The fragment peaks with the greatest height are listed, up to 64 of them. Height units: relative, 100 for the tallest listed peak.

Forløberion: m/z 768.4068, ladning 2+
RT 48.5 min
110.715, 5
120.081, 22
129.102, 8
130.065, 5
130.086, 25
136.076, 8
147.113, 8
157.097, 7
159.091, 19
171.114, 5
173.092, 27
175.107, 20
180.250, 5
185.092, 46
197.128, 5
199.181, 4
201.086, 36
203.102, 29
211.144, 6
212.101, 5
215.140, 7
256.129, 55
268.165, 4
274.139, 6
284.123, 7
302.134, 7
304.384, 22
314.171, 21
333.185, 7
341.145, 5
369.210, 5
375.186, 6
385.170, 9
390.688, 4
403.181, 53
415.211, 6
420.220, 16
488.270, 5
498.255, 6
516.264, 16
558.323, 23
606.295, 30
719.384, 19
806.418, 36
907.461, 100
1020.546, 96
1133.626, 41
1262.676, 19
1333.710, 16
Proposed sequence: TTAEIITSLWSGTR
Confidence in the match: 0.99
Modified residues: none
Monoisotopic mass: 1534.7991 Da
Precursor error: -0.0 ppm
Matched intensity: 81%
Bonds covered: 10 of 13
Precursor neutral mass: 1534.799 Da
Order not shown by the fragments: G12-R14
Labelled peaks:
110.715, 5 ?
120.081, 22 ?
129.102, 8 ?
130.065, 5 ?
130.086, 25 ?
136.076, 8 ?
147.113, 8 ?
157.097, 7 ?
159.091, 19 Imm-W
171.114, 5 ?
173.092, 27 int TA
175.107, 20 a2
180.250, 5 ?
185.092, 46 b2-H2O
197.128, 5 int IT-H2O
199.181, 4 ?
201.086, 36 int AE
203.102, 29 b2
211.144, 6 ?
212.101, 5 ?
215.140, 7 int IT
256.129, 55 b3-H2O
268.165, 4 ?
274.139, 6 b3
284.123, 7 int TAE-H2O
302.134, 7 int TAE
304.384, 22 ?
314.171, 21 int AEI
333.185, 7 y3
341.145, 5 ?
369.210, 5 ?
375.186, 6 a4
385.170, 9 b4-H2O
390.688, 4 ?
403.181, 53 b4
415.211, 6 ?
420.220, 16 y4
488.270, 5 a5
498.255, 6 b5-H2O
516.264, 16 b5
558.323, 23 ?
606.295, 30 y5
719.384, 19 y6
806.418, 36 y7
907.461, 100 y8
1020.546, 96 y9
1133.626, 41 y10
1262.676, 19 y11
1333.710, 16 y12

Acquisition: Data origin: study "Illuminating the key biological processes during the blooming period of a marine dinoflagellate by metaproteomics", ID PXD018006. Sample origin: Prorocentrum donghaiense. The sample: material: cells (field phytoplankton); setting: coastal sea, dinoflagellate bloom area; extract: tryptic peptides, high-pH reversed-phase fraction. Proteolysis: trypsin. Mass spectrometer: Q Exactive HF. Fragmentation method: HCD.